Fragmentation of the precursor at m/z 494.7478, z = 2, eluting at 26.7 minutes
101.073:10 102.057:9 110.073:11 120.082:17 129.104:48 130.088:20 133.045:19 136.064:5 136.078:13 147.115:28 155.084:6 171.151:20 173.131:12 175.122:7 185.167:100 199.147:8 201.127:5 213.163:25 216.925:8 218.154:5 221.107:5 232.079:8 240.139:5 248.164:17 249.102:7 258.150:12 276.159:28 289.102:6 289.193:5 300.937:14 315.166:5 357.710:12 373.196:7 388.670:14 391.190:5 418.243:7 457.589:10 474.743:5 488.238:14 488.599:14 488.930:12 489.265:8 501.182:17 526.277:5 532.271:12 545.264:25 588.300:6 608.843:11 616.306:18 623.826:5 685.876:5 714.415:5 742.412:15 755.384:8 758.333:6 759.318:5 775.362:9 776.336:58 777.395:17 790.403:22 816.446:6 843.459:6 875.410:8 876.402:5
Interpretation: LVC[Carbamidomethyl]AGPN[Deamidated]EK - very strong
Molecular formula: C41H69N11O15S
Error: +11.6 ppm
Intensity explained: 54%
Backbone bonds with an ion: 8 of 8
Protein match: Glutathione reductase (gorA, A0AAW9JQB9)
Position in protein: 393-401
Organism: Carnobacterium maltaromaticum
Identified fragments: 147.115 -> y1 +K, 276.159 -> y2 +E, 391.190 -> y3 +N[Deamidated], 488.238 -> y4 +P, 545.264 -> y5 +G, 616.306 -> y6 +A, 776.336 -> y7 +C[Carbamidomethyl], 388.670 -> y7 2+, 875.410 -> y8 +V, 213.163 -> b2 +LV, 373.196 -> b3 +C[Carbamidomethyl], 129.104 -> y1-H2O, 130.088 -> y1-NH3, 258.150 -> y2-H2O, 758.333 -> y7-H2O, 759.318 -> y7-NH3, 185.167 -> a2, 155.084 -> GP internal, 232.079 -> C[Carbamidomethyl]A internal, 289.102 -> C[Carbamidomethyl]AG internal, 102.057 -> Imm-E, 133.045 -> Imm-C(cam)

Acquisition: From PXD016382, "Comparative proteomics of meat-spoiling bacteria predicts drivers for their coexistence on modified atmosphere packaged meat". Digestion: trypsin. Instrument: Q Exactive HF-X (fragmentation by HCD).